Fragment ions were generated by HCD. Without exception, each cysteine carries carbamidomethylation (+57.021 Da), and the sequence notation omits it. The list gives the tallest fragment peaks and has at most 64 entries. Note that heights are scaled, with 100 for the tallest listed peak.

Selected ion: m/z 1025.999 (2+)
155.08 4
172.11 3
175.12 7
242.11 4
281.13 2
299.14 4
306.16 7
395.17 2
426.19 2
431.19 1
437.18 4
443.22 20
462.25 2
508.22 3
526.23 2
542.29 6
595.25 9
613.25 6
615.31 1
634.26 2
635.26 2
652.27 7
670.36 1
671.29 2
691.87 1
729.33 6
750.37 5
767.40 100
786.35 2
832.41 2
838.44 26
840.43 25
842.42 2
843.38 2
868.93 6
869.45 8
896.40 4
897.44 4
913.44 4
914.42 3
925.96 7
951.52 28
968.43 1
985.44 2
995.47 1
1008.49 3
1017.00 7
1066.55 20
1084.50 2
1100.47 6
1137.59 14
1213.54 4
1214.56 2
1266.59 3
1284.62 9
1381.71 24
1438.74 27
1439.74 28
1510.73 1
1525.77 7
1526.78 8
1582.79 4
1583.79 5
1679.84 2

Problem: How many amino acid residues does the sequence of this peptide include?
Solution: The peptide has 22 residues.

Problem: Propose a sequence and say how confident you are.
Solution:
#1 AEGGGPGSGPFADLAPGAVHMR	0.99

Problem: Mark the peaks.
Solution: y7 (767.40), y9 (951.52), y14 M+1 (1439.74), y14 (1438.74), y8 (838.44), y17(2+) (840.43), y13 (1381.71), y10 (1066.55), y3 (443.22), y11 (1137.59), b8-H2O (595.25), y1 (175.12), y15 (1525.77), b9-H2O (652.27), y20(2+) (925.96), precursor-H2O(2+) (1017.00), y2 (306.16), y4 (542.29), b13 (1100.47), y18(2+) (868.93), y16 M+1 (1583.79), y7-NH3 (750.37), GPGS internal (299.14), GP internal (155.08), PGS internal (242.11), b11-H2O (896.40), y16 (1582.79), b15-H2O (1266.59), b7-H2O (508.22), y17 (1679.84), b12 (985.44), PGAVH internal (462.25), y3-NH3 (426.19), b7 (526.23), PFAD internal (431.19)

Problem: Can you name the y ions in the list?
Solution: y1, y2, y3, y4, y7, y8, y9, y10, y11, y13, y14, y15, y16, y17, y18 and y20.

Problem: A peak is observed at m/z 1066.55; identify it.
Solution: The peak at m/z 1066.55 is y10: the last 10 residues (DLAPGAVHMR), charge 1+.